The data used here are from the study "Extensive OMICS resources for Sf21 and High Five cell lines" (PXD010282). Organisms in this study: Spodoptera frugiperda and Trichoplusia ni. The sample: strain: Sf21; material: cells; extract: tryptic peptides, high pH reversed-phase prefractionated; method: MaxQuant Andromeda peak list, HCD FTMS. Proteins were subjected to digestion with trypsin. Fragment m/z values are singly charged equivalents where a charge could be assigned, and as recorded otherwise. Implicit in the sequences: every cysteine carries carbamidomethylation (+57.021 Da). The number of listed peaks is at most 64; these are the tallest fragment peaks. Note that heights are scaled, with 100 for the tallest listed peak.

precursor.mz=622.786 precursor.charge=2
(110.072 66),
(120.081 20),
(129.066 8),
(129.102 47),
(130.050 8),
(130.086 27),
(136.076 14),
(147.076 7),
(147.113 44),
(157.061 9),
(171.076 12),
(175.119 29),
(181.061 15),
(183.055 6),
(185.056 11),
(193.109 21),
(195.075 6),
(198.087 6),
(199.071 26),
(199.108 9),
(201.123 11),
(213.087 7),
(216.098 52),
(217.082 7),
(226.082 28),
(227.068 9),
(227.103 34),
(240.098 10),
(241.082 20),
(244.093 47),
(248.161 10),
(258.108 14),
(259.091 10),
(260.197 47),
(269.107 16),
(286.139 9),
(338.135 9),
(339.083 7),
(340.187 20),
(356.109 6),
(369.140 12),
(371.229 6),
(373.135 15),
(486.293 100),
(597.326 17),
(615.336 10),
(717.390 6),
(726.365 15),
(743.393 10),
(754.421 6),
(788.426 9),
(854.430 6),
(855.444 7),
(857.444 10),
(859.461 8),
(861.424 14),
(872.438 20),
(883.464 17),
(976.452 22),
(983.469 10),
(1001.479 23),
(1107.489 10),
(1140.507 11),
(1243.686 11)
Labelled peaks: 129.10: y1-H2O; 130.09: y1-NH3; 147.11: y1; 199.11: internal-EP-CO; 216.10: a2; 226.08: b2-H2O; 227.07: b2-NH3; 227.10: internal-EP; 240.10: internal-EQ-H2O; 241.08: internal-EE-H2O; 244.09: b2; 258.11: internal-EQ; 259.09: internal-EE; 260.20: y2; 340.19: internal-PEL; 356.11: b3-NH3; 371.23: y3-H2O; 373.14: b3; 486.29: y4; 597.33: y5-H2O; 615.34: y5; 726.37: y6-NH3; 743.39: y6; 854.43: y7-H2O; 872.44: y7; 983.47: y8-H2O; 1001.48: y8
Peptide candidates:
1. NEEEQEPELK (confidence 0.99)
Modifications: none
Formula: C51H81N13O23
Explained intensity: 58%
Backbone bonds with an ion: 7 of 9
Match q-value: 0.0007
Protein's organism: Spodoptera frugiperda
Observed mass: 1243.557 Da
Residues whose order the peaks leave open: N1-E2, P7-E8